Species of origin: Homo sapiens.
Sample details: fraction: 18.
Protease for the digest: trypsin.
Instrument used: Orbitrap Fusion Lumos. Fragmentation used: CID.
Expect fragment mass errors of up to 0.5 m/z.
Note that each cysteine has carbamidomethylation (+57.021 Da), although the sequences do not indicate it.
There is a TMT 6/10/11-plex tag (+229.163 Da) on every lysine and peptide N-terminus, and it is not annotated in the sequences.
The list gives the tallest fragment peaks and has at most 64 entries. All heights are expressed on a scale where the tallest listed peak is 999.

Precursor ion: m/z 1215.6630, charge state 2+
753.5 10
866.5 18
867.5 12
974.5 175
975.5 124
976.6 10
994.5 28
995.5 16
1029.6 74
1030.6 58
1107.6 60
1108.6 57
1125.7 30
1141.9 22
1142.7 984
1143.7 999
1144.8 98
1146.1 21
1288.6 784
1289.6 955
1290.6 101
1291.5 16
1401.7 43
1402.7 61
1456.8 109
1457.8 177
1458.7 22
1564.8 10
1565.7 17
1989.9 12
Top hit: IVPVDIYIPGCPPTAEALLY
How sure: 90%
Elemental formula: C112[13C]4H181N22[15N]O31S
Theoretical neutral mass: 2429.3119 Da
Share of listed intensity explained: 48%
Bonds covered: 5 of 19
Protein's organism: Homo sapiens
Neutral mass: 2429.311 Da
Order not shown by the fragments: I1-D5, P9-C11, P12-Y20
Peak assignments:
753.5 10 b5
866.5 18 b6
867.5 12 b6 M+1
974.5 175 y9
975.5 124 y9 M+1
976.6 10 ?
994.5 28 ?
995.5 16 ?
1029.6 74 b7
1030.6 58 b7 M+1
1107.6 60 ?
1108.6 57 ?
1125.7 30 b8-NH3
1141.9 22 ?
1142.7 984 b8
1143.7 999 ?
1144.8 98 ?
1146.1 21 ?
1288.6 784 y12
1289.6 955 ?
1290.6 101 ?
1291.5 16 ?
1401.7 43 y13
1402.7 61 ?
1456.8 109 b11
1457.8 177 ?
1458.7 22 ?
1564.8 10 y14
1565.7 17 ?
1989.9 12 ?